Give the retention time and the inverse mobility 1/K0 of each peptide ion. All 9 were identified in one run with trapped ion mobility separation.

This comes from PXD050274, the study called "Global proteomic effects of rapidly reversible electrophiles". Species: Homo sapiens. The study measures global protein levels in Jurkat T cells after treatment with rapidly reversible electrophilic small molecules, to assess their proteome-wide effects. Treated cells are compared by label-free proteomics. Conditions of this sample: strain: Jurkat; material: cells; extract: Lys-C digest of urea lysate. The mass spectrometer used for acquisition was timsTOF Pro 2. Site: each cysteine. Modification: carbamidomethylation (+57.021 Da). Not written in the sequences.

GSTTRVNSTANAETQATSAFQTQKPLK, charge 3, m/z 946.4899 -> 1/K0 1.144, RT 24.8 min
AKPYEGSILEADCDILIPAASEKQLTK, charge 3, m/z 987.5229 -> 1/K0 1.176, RT 36.6 min
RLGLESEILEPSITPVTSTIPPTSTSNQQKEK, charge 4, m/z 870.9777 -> 1/K0 1.141, RT 36.0 min
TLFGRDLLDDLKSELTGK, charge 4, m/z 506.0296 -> 1/K0 0.820, RT 46.1 min
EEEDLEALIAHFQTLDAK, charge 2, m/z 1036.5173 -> 1/K0 1.267, RT 46.6 min
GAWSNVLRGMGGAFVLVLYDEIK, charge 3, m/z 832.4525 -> 1/K0 1.099, RT 56.6 min
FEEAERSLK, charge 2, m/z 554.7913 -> 1/K0 0.895, RT 17.7 min
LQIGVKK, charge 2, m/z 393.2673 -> 1/K0 0.759, RT 18.4 min
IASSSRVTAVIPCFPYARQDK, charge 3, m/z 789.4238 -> 1/K0 0.984, RT 32.2 min